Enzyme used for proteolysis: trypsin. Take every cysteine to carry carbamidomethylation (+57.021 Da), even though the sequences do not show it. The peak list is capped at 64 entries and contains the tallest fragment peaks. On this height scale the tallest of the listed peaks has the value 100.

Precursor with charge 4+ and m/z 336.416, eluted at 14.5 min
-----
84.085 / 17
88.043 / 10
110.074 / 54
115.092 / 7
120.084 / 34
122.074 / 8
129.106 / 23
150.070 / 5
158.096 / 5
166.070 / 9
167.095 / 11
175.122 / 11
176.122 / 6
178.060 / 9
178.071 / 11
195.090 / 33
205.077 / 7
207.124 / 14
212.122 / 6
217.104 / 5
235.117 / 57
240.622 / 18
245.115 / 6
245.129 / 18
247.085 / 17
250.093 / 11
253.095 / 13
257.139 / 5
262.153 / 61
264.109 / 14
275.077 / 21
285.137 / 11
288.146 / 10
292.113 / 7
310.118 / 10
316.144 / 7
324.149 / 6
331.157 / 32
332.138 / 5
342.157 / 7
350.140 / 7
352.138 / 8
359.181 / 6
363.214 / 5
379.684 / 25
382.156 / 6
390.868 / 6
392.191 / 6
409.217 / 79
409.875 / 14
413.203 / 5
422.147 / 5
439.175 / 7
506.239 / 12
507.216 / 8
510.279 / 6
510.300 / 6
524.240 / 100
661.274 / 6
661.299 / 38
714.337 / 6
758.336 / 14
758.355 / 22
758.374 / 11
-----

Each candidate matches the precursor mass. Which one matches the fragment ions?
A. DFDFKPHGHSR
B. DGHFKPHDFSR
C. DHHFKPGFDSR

(B)
The number of matched b and y ions is 2 for A, 10 for B and 4 for C.

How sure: confident
What each peak is: 262.153 -> y2, 409.217 -> y3, 524.240 -> y4, 661.299 -> y5, 331.157 -> y5^2, 758.355 -> y6, 379.684 -> y6^2, 390.868 -> y9^3, 409.875 -> y10^3, 310.118 -> b3, 245.129 -> y2-17, 392.191 -> y3-17, 506.239 -> y4-18, 507.216 -> y4-17, 439.175 -> b4-18, 167.095 -> internal GH-28, 195.090 -> internal GH, 253.095 -> internal HD, 257.139 -> internal HF-28, 285.137 -> internal HF, 342.157 -> internal GHF, 363.214 -> internal KPH, 110.074 -> imm(H), 120.084 -> imm(F)